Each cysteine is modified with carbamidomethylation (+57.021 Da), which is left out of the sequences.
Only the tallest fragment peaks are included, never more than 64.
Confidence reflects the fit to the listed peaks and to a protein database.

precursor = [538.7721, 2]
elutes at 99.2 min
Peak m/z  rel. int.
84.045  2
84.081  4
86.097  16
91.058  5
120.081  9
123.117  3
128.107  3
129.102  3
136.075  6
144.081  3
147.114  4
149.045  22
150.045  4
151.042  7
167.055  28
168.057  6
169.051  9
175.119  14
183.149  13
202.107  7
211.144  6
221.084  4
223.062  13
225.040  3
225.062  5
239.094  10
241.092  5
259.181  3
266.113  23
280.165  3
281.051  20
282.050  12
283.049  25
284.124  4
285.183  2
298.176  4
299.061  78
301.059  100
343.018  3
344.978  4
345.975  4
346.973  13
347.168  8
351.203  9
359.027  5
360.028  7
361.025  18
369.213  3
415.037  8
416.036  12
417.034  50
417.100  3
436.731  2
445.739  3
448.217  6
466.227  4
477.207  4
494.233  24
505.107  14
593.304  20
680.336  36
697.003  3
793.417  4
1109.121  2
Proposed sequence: EGPLSVFGDR
Certainty: 99%
Mods: none | Mass error: -0.2 ppm | Cleavages seen: 7 of 9 | Neutral mass: 1075.530 Da
Peak assignments: E-H2O immonium at 84.045 | L/I immonium at 86.097 | F immonium at 120.081 | y1 at 175.119 | b3-H2O at 266.113 | int(PLS-H2O) at 280.165 | b3 at 284.124 | int(PLS) at 298.176 | y3 at 347.168 | y8-H2O++ at 436.731 | y8++ at 445.739 | b5-H2O at 466.227 | y4-NH3 at 477.207 | y4 at 494.233 | y5 at 593.304 | y6 at 680.336 | y7 at 793.417

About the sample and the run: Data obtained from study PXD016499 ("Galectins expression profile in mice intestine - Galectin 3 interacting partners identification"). Biological source: Mus musculus. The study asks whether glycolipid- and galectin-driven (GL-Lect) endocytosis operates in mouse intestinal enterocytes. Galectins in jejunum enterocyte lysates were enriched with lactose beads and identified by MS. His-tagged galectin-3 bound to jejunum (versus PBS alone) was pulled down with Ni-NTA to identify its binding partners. Recorded for this sample: strain: C57BL/6; material: jejunum enterocytes. The digestion used trypsin. Fragmented using HCD.